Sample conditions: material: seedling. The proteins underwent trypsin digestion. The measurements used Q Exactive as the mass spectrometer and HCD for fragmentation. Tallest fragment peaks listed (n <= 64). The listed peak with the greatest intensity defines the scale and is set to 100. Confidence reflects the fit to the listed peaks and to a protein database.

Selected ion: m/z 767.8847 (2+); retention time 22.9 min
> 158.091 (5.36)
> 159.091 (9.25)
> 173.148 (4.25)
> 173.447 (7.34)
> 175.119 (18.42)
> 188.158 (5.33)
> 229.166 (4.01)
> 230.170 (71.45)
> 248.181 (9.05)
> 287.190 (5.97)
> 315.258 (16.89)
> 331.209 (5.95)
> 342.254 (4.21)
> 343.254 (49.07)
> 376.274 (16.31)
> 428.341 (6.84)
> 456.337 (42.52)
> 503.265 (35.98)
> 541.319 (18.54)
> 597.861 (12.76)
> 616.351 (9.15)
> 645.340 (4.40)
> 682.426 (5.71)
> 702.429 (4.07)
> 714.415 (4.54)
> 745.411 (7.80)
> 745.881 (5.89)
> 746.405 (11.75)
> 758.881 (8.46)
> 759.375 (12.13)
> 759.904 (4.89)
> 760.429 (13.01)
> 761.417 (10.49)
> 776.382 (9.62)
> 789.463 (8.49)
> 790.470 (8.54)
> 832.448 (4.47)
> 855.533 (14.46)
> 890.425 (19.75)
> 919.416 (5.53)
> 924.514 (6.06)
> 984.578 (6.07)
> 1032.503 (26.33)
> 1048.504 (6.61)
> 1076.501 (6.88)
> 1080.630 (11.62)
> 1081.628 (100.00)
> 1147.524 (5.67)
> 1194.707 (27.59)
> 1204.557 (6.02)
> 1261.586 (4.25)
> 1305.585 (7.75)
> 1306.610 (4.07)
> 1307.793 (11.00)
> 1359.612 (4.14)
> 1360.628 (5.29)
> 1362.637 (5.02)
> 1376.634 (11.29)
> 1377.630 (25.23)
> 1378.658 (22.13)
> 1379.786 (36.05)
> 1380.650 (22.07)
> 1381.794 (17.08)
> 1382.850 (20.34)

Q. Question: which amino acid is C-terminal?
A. Arginine, R.

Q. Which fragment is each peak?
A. 175.119 -> y1 +R | 331.209 -> y3 +GV | 645.340 -> y5 +WQ | 759.375 -> y6 +N | 919.416 -> y7 +C(cam) | 1032.503 -> y8 +L | 1147.524 -> y9 +D | 287.190 -> b1 +(tmt)-G | 503.265 -> b3 +TD | 616.351 -> b4 +L | 776.382 -> b5 +C(cam) | 890.425 -> b6 +N | 1076.501 -> b7 +W | 1204.557 -> b8 +Q | 1261.586 -> b9 +G | 1360.628 -> b10 +V | 158.091 -> y1-NH3 | 1048.504 -> a7 | 758.881 -> prec-H2O++ | 159.091 -> Imm-W | 230.170 -> whole tag

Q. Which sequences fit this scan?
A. (tmt)-GTDLC(cam)NWQGVR
Match probability: 0.99

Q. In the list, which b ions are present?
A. b1, b3, b4, b5, b6, b7, b8, b9 and b10.